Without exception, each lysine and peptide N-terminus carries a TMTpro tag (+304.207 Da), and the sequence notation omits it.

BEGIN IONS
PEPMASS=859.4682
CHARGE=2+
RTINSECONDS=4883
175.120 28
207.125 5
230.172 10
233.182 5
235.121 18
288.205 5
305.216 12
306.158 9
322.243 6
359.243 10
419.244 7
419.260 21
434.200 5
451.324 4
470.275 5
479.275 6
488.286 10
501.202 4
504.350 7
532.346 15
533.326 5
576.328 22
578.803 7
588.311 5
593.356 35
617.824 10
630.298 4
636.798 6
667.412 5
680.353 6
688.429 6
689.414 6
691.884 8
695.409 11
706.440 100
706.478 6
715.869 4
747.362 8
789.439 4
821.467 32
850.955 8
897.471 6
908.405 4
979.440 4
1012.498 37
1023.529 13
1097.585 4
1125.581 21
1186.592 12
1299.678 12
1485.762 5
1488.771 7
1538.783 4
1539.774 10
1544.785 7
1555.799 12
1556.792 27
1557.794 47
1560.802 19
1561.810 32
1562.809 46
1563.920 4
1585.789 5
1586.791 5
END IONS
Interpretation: NLYSDDIPHALR
P(correct): 99%
Also possible: none found
Modified residues: only the fixed ones; Explained intensity: 57%; Cleavages seen: 9 of 11; Protein match: Eukaryotic translation initiation factor 3 subunit E (Eif3e, P60229); Residues the ladder does not order: S4-D5, P8-H9
Labelled peaks: y1 175.120, internal PH-CO 207.125, internal PH 235.121, y2 288.205, tag ion 305.216, internal PHA 306.158, y3 359.243, internal IPHA 419.244, b1 419.260, y4-NH3 479.275, a2 504.350, b2 532.346, y5-NH3 576.328, y5 593.356, a3 667.412, b9²⁺ 680.353, y6-NH3 689.414, b3 695.409, y6 706.440, b10²⁺ 715.869, y7 821.467, precursor-NH3²⁺ 850.955, b5 897.471, b6 1012.498, y9 1023.529, a7 1097.585, b7 1125.581, y10 1186.592, y11 1299.678

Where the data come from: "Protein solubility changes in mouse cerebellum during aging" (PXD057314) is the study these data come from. The sample was prepared from Mus musculus. The study examines how protein solubility in mouse cerebellum changes with age, profiling soluble and insoluble (insolubilome) tissue fractions. Samples were pooled in one 18-plex TMT set, and each run is one basic pH reverse phase fraction of that pooled mix. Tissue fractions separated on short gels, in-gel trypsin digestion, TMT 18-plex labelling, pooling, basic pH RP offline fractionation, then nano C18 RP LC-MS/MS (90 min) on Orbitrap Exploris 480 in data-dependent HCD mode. Experimental condition: run type: fraction series; material: cerebellum; fraction: 64. Protease: trypsin. Fragmentation by HCD; spectra measured on Orbitrap Exploris 480.